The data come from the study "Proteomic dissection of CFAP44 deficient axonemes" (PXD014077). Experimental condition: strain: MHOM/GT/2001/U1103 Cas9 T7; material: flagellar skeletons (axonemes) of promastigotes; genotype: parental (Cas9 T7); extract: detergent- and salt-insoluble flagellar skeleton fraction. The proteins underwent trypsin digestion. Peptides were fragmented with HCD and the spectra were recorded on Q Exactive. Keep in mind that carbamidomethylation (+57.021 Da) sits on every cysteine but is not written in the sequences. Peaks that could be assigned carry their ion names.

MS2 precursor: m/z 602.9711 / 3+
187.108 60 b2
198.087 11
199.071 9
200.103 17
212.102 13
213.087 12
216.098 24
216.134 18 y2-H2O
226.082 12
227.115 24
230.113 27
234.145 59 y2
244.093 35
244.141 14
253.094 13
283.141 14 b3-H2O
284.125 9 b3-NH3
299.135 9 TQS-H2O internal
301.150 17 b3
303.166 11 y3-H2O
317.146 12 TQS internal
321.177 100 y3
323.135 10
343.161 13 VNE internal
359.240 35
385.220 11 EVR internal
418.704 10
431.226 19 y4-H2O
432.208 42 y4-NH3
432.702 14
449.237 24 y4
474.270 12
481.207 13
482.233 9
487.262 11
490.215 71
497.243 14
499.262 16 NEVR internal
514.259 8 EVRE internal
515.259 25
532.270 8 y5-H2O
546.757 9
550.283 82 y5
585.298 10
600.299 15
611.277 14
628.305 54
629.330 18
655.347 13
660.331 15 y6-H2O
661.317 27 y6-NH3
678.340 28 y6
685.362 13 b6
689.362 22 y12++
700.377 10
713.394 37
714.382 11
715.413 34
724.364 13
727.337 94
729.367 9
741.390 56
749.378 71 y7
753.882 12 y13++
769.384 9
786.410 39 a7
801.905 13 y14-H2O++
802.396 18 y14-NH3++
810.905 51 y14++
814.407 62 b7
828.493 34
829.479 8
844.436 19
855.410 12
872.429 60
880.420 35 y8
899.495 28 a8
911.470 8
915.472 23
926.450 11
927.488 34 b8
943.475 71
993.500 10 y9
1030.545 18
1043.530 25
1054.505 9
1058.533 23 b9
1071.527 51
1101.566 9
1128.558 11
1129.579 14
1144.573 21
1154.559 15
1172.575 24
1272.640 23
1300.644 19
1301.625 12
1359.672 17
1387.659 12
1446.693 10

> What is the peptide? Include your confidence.
1. SVNEVREIMAQTQSSK, probability 0.99

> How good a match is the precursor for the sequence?
Calc. m/z 602.9720, error -1.5 ppm.

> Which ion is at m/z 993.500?
m/z 993.500 = y9; the last 9 residues (IMAQTQSSK), charge 1+.